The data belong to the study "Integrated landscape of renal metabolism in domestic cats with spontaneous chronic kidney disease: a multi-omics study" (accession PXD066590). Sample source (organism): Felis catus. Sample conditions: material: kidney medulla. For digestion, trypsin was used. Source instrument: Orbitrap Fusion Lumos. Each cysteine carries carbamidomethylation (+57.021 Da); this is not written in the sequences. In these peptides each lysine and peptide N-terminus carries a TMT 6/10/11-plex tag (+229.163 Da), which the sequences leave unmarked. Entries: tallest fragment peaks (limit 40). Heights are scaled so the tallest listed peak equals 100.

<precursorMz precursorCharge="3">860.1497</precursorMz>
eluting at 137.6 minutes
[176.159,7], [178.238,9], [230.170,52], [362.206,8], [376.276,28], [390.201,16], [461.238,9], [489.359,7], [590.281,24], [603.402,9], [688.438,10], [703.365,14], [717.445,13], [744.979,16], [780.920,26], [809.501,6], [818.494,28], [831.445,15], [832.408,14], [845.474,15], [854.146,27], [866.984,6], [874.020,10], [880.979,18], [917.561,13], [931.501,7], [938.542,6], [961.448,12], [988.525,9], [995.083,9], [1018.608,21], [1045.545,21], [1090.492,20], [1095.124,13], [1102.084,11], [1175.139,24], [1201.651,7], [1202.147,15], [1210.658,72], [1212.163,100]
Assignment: CAELEEELKTVTNNLK - 0.99
Chemical formula: C103[13C]12H195N24[15N]3O36S
Calculated monoisotopic mass: 2577.4292 Da
Explained intensity: 66%
Bonds covered: 15 of 15
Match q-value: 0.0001
Species: Felis catus
Precursor neutral mass: 2577.427 Da
Order not shown by the fragments: none
Peak annotations: 230.170: intact tag, 818.494: y5, 376.276: y1, 854.146: precursor-H2O+++, 780.920: b9++, 590.281: b3, 1045.545: b14++, 1018.608: y7, 1090.492: b7, 880.979: b11++, 390.201: b1, 744.979: y9++, 831.445: b10++, 832.408: b5, 703.365: b4, 917.561: y6, 717.445: y4, 1095.124: y15++, 961.448: b6, 1102.084: b15++, 874.020: y11++, 688.438: y8++, 603.402: y3, 995.083: y13++, 461.238: b2, 988.525: b13++, 362.206: a1, 489.359: y2, 931.501: b12++, 938.542: y12++, 809.501: y10++